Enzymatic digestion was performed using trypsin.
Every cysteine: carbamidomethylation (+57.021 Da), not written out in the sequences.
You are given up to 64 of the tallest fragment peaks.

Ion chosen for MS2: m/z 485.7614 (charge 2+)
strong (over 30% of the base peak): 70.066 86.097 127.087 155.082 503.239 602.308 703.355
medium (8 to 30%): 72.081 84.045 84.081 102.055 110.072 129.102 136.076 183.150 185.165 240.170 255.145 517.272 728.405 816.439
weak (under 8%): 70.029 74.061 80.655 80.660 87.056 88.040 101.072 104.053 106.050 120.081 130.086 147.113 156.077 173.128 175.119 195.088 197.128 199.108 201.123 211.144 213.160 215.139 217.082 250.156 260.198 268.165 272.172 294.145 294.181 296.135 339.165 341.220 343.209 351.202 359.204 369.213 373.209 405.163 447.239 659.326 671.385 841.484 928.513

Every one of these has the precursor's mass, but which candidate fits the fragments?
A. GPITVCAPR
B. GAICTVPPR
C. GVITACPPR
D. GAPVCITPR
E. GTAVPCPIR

(A)
Matched b and y ions per candidate: 10 for A, 3 for B, 3 for C, 3 for D and 1 for E.

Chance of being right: 0.99
Fragment assignments: 70.066 = P immonium, 72.081 = V immonium, 74.061 = T immonium, 86.097 = L/I immonium, 127.087 = a2, 155.082 = b2, 173.128 = internal TV-CO, 175.119 = y1, 183.150 = internal PI-CO, 197.128 = internal IT-H2O, 201.123 = internal TV, 211.144 = internal PI, 215.139 = internal IT, 240.170 = a3, 250.156 = b3-H2O, 255.145 = y2-NH3, 268.165 = b3, 272.172 = y2, 341.220 = a4, 343.209 = y3, 351.202 = b4-H2O, 369.213 = b4, 503.239 = y4, 602.308 = y5, 703.355 = y6, 816.439 = y7
Probably mixed in: VIAMNSIGPSKPSR (3+, m/z 486.27): 213.160 = b2, 359.204 = y3, 671.385 = y6, 728.405 = y7, 841.484 = y8